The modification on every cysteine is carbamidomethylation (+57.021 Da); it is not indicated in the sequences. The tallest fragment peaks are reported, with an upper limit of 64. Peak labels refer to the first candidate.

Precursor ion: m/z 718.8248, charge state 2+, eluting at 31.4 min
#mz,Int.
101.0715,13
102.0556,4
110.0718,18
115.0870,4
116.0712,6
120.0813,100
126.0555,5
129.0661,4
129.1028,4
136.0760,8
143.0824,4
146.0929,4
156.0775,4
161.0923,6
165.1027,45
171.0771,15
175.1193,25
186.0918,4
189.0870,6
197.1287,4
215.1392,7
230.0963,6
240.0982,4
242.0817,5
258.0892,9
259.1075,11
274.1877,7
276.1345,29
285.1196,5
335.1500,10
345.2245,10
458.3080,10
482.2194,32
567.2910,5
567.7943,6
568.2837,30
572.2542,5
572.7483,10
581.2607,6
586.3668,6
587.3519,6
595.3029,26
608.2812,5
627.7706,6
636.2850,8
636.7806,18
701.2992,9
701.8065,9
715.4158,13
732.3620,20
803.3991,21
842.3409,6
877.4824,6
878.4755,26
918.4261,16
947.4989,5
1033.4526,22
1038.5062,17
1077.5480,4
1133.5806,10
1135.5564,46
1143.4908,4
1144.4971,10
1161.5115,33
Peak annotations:
- 101.0715: immonium Q
- 110.0718: immonium H
- 120.0813: immonium F
- 175.1193: y1
- 259.1075: b2-NH3
- 276.1345: b2
- 335.1500: y2
- 482.2194: y3
- 572.2542: y9-H2O(2+)
- 572.7483: y9-NH3(2+)
- 581.2607: y9(2+)
- 595.3029: y4
- 636.2850: y10-H2O(2+)
- 636.7806: y10-NH3(2+)
- 732.3620: y5
- 803.3991: y6
- 842.3409: b7
- 918.4261: y7
- 1033.4526: y8
- 1143.4908: y9-H2O
- 1161.5115: y9
Candidate: FQQDDAHIFCR (99%)
PTMs: only the fixed ones
Molecular formula: C62H89N19O19S
Monoisotopic mass: 1435.6303 Da
Precursor mass error: +3.3 ppm
Explained intensity: 51%
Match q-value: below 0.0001
Precursor neutral mass: 1435.635 Da
Order not fixed by the main ion series: F1-Q2

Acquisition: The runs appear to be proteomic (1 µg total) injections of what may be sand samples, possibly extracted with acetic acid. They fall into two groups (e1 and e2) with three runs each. Proteolytic enzyme: trypsin. The technique used to fragment the peptides was HCD.